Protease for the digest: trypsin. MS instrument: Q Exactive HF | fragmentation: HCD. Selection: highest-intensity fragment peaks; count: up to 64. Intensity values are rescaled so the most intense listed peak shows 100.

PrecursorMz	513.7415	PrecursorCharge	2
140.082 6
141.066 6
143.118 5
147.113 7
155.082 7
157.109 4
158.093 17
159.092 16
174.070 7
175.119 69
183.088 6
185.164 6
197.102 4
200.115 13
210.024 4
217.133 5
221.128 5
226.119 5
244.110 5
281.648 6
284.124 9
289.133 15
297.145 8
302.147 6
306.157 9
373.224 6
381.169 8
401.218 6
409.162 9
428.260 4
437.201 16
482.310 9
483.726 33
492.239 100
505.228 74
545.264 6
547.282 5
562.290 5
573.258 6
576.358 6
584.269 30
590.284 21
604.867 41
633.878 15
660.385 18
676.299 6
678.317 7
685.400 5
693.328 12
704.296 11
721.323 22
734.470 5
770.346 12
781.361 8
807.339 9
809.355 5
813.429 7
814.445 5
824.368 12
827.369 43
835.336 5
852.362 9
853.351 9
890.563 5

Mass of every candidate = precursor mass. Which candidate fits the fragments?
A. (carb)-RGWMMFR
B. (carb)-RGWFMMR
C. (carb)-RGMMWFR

Pick B, (carb)-RGWFMMR.

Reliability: fairly confident, 90%
Annotation: y1-H2O (157.109); y1-NH3 (158.093); immonium W (159.092); y1 (175.119); b1 (200.115); internal GW (244.110); y4-NH3++ (284.124); y2-NH3 (289.133); y2 (306.157); y3 (437.201); precursor-NH3++ (505.228); a4 (562.290); b4-NH3 (573.258); y4 (584.269); b4 (590.284); a5 (693.328); b5-NH3 (704.296); b5 (721.323); y5 (770.346); a6 (824.368); y6 (827.369); b6-NH3 (835.336); b6 (852.362)